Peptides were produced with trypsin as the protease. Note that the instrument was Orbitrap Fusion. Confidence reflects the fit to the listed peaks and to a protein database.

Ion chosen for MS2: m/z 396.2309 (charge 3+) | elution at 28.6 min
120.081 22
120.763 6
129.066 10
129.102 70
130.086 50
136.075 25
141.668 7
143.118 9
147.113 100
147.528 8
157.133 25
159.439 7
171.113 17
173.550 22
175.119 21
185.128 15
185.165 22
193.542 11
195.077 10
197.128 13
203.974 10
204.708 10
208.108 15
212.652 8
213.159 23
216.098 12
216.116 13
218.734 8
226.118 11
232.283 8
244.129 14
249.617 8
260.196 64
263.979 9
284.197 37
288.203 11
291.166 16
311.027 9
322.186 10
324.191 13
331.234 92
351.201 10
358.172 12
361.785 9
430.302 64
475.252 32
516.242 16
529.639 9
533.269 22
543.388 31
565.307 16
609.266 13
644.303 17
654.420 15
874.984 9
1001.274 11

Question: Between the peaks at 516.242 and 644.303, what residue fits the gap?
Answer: Spacing 128.061 -> glutamine (Q), residue mass 128.059.

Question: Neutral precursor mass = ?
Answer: From (m/z − 1.00728) × 3 we get 1185.671 Da.

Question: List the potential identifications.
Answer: {"DKNTGQLVALK": "confident, 99%"}

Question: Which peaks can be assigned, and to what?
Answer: 147.113 -> y1; 331.234 -> y3; 129.102 -> y1-18; 430.302 -> y4; 260.196 -> y2; 130.086 -> y1-17; 284.197 -> int(LVA); 543.388 -> y5; 157.133 -> int(AL-28); 213.159 -> int(LV); 185.165 -> int(LV-28); 171.113 -> int(VA); 644.303 -> b6; 516.242 -> b5; 185.128 -> int(AL); 654.420 -> y6-17; 244.129 -> b2; 216.098 -> int(NT); 358.172 -> b3; 226.118 -> b2-18; 143.118 -> int(VA-28); 249.617 -> b5-18^2

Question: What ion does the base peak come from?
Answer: m/z 147.113 is labelled y1, which refers to the last residue (K), charge 1+.

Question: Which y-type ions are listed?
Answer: y1, y2, y3, y4 and y5.

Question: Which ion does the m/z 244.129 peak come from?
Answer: At m/z 244.129 the ion is b2, which denotes the first 2 residues (DK), charge 1+.